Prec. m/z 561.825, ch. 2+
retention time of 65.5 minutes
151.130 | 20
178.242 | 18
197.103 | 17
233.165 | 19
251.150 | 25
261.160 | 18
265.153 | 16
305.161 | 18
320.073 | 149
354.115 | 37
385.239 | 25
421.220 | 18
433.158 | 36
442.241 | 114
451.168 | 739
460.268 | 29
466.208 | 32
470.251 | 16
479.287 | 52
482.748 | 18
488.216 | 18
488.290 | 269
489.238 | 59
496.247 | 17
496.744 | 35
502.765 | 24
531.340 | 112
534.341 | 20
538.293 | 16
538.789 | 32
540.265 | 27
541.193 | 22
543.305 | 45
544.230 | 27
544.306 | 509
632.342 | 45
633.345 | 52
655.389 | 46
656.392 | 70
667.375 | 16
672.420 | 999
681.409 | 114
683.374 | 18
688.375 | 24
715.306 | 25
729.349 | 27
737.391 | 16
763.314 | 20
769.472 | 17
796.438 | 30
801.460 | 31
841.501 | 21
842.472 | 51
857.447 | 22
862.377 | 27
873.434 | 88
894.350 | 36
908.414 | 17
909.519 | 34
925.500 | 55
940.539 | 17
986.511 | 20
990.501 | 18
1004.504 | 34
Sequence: GRLDVFLRF
Confidence in the match: 0.90
Modifications: none; Formula: C53H83N15O12; Share of listed intensity explained: 10%; Backbone bonds with an ion: 6 of 8; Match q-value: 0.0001; Measured neutral mass: 1121.635 Da
Annotation: 197.103 (b2-NH3), 305.161 (y2-NH3), 442.241 (b4), 479.287 (b8^2), 681.409 (y5), 688.375 (b6), 796.438 (y6), 801.460 (b7), 909.519 (y7), 940.539 (b8-NH3)

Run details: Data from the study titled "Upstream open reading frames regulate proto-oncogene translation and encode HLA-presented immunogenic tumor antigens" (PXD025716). Source species: Homo sapiens. Sample details: material: CD34-enriched hematopoietic progenitor cells from mobilized blood; clinical group: benign (no hematological malignancy); extract: HLA class I peptides (W6/32 immunoaffinity); method: nano-LC-MS/MS, Orbitrap Fusion Lumos, CID, positive. The analysis was done without digesting the sample with a protease. Precursors were fragmented using CID.